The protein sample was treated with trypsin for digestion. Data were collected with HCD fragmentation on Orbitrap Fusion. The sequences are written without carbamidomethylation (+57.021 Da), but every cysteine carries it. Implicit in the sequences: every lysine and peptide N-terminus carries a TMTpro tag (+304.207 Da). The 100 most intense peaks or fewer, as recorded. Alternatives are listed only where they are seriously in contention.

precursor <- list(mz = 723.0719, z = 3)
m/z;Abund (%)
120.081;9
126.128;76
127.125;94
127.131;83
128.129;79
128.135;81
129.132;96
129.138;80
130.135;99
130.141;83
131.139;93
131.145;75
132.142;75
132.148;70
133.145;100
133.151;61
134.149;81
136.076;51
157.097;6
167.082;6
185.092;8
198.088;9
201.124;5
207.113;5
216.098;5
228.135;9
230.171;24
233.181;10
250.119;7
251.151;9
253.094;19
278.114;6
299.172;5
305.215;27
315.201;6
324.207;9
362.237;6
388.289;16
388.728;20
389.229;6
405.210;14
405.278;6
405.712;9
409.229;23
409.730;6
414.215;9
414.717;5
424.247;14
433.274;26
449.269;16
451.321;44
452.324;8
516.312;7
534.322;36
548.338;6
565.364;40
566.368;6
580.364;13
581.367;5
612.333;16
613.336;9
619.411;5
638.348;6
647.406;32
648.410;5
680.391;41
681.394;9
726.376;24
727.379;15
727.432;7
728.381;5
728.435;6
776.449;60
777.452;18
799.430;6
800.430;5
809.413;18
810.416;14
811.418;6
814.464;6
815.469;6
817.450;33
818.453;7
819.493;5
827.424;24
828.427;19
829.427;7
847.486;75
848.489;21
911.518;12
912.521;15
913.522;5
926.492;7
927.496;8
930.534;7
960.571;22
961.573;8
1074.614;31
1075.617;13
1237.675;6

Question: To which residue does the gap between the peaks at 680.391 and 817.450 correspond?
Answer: Subtraction gives 137.059, which matches the residue mass of histidine (H) (137.059).

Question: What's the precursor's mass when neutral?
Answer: A neutral mass of 2166.194 Da follows from (m/z − 1.00728) × 3.

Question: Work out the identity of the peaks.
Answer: 451.321 [y1]; 565.364 [y2]; 680.391 [y3]; 817.450 [y4]; 409.229 [y4++]; 930.534 [y5]; 433.274 [b1]; 534.322 [b2]; 647.406 [b3]; 776.449 [b4]; 847.486 [b5]; 960.571 [b6]; 1074.614 [b7]; 1237.675 [b8]; 548.338 [y2-NH3]; 912.521 [y5-H2O]; 516.312 [b2-H2O]; 405.278 [a1]; 619.411 [a3]; 819.493 [a5]; 228.135 [internal-LN]; 250.119 [internal-NY-CO]; 251.151 [internal-LH]; 253.094 [internal-HD]; 278.114 [internal-NY]; 299.172 [internal-ALN]; 414.215 [internal-YLH]; 136.076 [Y immonium]; 305.215 [cleaved tag]; 126.128 [tag reporter]; 127.125 [tag reporter]; 127.131 [tag reporter]; 128.129 [tag reporter]; 128.135 [tag reporter]; 129.132 [tag reporter]; 129.138 [tag reporter]; 130.135 [tag reporter]; 130.141 [tag reporter]; 131.139 [tag reporter]; 131.145 [tag reporter]; 132.142 [tag reporter]; 132.148 [tag reporter]; 133.145 [tag reporter]; 133.151 [tag reporter]; 134.149 [tag reporter]; 409.730 [y4++ isotope]; 452.324 [y1 isotope]; 566.368 [y2 isotope]; 648.410 [b3 isotope]; 681.394 [y3 isotope]; 777.452 [b4 isotope]; 818.453 [y4 isotope]; 848.489 [b5 isotope]; 913.522 [y5-H2O isotope]; 961.573 [b6 isotope]; 1075.617 [b7 isotope]

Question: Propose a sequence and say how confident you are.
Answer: QTLEALNYLHDNK 99%